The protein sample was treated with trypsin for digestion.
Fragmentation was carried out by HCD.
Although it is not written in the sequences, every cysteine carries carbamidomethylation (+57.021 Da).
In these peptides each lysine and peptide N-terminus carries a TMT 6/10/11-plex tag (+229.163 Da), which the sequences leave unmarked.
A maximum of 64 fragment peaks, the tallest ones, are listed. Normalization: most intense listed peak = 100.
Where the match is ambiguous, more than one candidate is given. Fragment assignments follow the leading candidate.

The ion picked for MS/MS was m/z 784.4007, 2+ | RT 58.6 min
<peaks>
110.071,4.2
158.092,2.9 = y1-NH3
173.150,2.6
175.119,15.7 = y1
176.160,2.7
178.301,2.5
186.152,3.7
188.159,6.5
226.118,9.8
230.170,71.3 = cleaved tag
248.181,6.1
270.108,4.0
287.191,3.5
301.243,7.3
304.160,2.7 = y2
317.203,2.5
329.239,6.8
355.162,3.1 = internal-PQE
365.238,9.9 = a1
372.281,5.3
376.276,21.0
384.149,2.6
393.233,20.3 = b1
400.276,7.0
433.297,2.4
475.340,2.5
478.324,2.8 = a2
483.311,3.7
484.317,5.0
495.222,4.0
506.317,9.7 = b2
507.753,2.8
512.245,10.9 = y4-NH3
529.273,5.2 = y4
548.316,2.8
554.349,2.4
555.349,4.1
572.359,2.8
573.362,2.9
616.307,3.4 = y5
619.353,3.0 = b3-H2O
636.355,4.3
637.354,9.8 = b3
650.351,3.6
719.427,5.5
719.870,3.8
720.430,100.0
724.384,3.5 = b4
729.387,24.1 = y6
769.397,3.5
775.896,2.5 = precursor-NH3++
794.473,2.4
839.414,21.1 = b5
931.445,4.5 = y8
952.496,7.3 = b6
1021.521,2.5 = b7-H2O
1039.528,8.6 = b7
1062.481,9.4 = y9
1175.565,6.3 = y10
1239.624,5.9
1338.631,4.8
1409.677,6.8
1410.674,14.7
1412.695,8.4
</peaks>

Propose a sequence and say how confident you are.
YIMSDLSPQER 99%

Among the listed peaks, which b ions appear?
b1, b2, b3, b4, b5, b6 and b7.

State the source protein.
Teashirt homolog 3 (TSHZ3, Q63HK5, Homo sapiens), residues 922 to 932 (other genes whose proteins hold it: 1).

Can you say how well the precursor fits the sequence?
Calculated m/z: 784.4030; error: -3.0 ppm.